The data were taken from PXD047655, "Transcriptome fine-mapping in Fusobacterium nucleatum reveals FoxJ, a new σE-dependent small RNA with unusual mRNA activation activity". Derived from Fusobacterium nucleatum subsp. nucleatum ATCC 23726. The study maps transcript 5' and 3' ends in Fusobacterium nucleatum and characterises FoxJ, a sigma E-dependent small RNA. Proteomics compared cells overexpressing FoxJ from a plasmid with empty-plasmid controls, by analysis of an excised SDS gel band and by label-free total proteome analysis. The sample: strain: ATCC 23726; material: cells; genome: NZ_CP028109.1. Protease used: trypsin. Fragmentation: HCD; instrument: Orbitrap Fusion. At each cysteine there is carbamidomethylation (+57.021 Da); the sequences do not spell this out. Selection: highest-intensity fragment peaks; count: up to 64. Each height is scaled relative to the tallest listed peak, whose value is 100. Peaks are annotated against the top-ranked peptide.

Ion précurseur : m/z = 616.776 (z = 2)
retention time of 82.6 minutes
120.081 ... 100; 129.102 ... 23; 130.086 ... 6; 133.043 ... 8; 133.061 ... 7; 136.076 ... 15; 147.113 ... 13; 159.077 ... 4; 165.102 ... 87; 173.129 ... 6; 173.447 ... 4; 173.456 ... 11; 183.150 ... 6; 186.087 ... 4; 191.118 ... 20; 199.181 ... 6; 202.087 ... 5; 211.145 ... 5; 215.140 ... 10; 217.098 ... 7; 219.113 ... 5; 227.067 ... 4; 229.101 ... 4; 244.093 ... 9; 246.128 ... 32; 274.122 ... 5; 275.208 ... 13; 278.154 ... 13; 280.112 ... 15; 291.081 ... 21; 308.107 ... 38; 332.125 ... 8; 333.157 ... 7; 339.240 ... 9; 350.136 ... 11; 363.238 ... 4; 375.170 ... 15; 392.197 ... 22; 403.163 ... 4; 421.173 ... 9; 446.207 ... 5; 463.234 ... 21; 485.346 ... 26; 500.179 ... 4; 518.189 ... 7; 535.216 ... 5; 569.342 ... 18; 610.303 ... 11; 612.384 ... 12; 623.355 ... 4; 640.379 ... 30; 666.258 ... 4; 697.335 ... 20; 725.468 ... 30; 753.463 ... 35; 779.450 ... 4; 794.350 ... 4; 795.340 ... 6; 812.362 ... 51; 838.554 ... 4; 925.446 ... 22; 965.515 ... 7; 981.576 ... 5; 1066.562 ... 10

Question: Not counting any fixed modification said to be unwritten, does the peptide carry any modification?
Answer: Yes: deamidation on N4.

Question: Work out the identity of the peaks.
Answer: 147.113 is y1 +K, 278.154 is y2 +M, 392.197 is y3 +N, 463.234 is y4 +A, 610.303 is y5 +F, 697.335 is y6 +S, 812.362 is y7 +N[+0.9840], 925.446 is y8 +I, 308.107 is b2 +FC, 129.102 is y1-H2O, 130.086 is y1-NH3, 375.170 is y3-NH3, 446.207 is y4-NH3, 794.350 is y7-H2O, 795.340 is y7-NH3, 280.112 is a2, 332.125 is int N[+0.9840]SF-H2O, 333.157 is int FAN, 350.136 is int N[+0.9840]SF, 421.173 is int N[+0.9840]SFA, 120.081 is imm F, 133.043 is imm C(cam)

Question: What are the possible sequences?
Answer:
  FCIN[+0.9840]SFANMK - almost certain